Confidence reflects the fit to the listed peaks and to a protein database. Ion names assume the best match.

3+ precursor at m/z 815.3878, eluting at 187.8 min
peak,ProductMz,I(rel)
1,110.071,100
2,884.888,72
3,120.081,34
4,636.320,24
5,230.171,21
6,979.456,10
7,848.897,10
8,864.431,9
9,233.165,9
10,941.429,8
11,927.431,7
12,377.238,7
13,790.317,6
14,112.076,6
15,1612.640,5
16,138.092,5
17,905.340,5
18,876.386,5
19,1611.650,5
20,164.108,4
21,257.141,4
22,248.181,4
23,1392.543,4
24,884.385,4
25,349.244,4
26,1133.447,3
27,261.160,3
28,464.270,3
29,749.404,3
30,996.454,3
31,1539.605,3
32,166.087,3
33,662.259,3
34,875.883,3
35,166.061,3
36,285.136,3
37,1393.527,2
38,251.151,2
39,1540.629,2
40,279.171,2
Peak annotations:
y_1 +F 166.087
y_2 +L 279.171
b_1 +(+229.16)-F 377.238
b_2 +S 464.270
b_4 +GD 636.320
b_5 +L 749.404
b_6 +D 864.431
b_7 +D 979.456
b_13²⁺ 884.888
b_14²⁺ +L 941.429
y_2-H2O 261.160
b_13-H2O²⁺ 875.883
a_1 349.244
int. LH 251.151
int. HF-CO 257.141
int. HF 285.136
imm. H 110.071
imm. F 120.081
whole tag 230.171
b_13-H2O²⁺ iso1 876.386
Candidates, best first:
1) (+229.16)-FSGDLDDQTC(+57.02)REDLHFLF | 99%
Calculated mass: 2443.1317 Da | Error: +4.0 ppm | Explained intensity: 78% | Backbone bonds with an ion: 10 of 17 | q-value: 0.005 | Observed mass: 2443.142 Da | Order not fixed by the main ion series: G3-D4, Q8-D13, H15-F16

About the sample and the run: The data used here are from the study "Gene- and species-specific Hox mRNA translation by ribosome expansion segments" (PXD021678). This one is from Mus musculus. Recorded for this sample: strain: C3H/10T1/2; material: cell lysate; extract: 4xS1m aptamer RNA pulldown, RNase A eluate. Peptides were generated by digestion with trypsin. Spectra from LTQ Orbitrap Elite, fragmentation method HCD.